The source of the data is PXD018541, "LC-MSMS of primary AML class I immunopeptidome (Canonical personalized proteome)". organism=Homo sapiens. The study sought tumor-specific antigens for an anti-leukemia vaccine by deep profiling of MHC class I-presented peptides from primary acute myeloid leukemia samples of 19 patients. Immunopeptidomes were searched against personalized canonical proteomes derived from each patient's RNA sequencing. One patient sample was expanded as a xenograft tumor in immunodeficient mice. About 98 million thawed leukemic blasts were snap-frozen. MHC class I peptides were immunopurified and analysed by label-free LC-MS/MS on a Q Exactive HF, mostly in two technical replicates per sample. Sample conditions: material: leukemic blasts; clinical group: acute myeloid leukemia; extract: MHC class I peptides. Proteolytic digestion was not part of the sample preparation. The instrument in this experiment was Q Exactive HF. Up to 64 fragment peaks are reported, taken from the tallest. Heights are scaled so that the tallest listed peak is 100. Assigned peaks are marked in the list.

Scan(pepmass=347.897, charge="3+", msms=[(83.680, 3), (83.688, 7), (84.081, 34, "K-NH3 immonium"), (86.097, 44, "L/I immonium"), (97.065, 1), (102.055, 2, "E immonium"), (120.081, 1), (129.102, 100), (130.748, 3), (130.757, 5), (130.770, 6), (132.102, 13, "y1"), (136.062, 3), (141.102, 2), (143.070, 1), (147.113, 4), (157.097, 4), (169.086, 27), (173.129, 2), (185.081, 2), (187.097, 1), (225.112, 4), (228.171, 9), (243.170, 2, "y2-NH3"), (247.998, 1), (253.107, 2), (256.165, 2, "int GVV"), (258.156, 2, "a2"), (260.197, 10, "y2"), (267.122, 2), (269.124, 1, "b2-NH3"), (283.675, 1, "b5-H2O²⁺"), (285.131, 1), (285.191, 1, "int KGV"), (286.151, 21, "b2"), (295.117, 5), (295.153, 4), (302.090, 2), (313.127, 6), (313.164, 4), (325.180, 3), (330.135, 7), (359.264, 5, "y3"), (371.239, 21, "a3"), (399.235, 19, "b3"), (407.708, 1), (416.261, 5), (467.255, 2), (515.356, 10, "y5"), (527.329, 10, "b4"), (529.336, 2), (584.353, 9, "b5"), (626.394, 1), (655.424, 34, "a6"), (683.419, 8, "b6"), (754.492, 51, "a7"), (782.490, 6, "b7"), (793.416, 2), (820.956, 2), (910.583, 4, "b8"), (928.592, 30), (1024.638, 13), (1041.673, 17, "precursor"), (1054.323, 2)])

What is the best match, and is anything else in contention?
{"RELKGVVKL": "confident"}